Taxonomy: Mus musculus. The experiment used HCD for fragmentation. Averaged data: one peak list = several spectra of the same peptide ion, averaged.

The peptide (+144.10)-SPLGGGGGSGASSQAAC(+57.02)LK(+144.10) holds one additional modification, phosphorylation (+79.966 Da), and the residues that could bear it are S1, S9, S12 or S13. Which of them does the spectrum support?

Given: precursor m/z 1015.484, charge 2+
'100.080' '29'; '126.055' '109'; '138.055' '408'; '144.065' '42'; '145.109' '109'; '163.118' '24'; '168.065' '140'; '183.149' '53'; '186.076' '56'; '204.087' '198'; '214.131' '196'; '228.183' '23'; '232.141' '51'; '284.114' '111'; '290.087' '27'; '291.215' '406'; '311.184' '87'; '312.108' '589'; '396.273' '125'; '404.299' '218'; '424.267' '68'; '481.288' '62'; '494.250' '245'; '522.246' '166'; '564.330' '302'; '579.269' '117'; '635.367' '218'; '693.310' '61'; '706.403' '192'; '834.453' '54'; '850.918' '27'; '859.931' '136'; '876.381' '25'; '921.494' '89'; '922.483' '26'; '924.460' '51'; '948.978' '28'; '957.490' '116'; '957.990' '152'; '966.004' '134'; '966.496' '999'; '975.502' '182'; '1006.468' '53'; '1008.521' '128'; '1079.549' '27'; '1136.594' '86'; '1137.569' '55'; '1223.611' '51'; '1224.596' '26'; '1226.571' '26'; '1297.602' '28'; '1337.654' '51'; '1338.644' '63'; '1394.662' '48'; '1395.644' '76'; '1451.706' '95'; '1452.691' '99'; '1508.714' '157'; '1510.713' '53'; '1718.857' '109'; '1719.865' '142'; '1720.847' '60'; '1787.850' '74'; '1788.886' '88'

Answer: S1 ((+144.10)-S(+79.97)PLGGGGGSGASSQAAC(+57.02)LK(+144.10)). S1, not S9, is consistent with b1 at 312.108, b3 at 522.246 and y16 at 1508.714. The assignment to S1 agrees with b1 at 312.108, b3 at 522.246 and y16 at 1508.714, while the assignment to S12 does not. The ion evidence from b1 at 312.108, b3 at 522.246 and y16 at 1508.714 matches a modified S1 and not a modification on S13.

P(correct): 99%
Fragment ions:
| m/z | ion |
|---|---|
| 145.109 | cleaved tag |
| 284.114 | a1 |
| 291.215 | y1 |
| 311.184 | b2-H3PO4 |
| 312.108 | b1 |
| 404.299 | y2 |
| 424.267 | b3-H3PO4 |
| 481.288 | b4-H3PO4 |
| 494.250 | a3 |
| 522.246 | b3 |
| 564.330 | y3 |
| 579.269 | b4 |
| 635.367 | y4 |
| 693.310 | b6 |
| 706.403 | y5 |
| 834.453 | y6 |
| 850.918 | y18-H2O++ |
| 859.931 | y18++ |
| 876.381 | b9-H2O |
| 921.494 | y7 |
| 922.483 | y7 13C |
| 924.460 | b11-H3PO4 |
| 966.496 | precursor-H3PO4++ |
| 1006.468 | precursor-H2O++ |
| 1008.521 | y8 |
| 1079.549 | y9 |
| 1136.594 | y10 |
| 1223.611 | y11 |
| 1224.596 | y11 13C |
| 1226.571 | b14-H3PO4 |
| 1297.602 | b15-H3PO4 |
| 1337.654 | y13 |
| 1338.644 | y13 13C |
| 1394.662 | y14 |
| 1395.644 | y14 13C |
| 1451.706 | y15 |
| 1452.691 | y15 13C |
| 1508.714 | y16 |
| 1718.857 | y18 |
| 1719.865 | y18 13C |
| 1720.847 | y18 13C2 |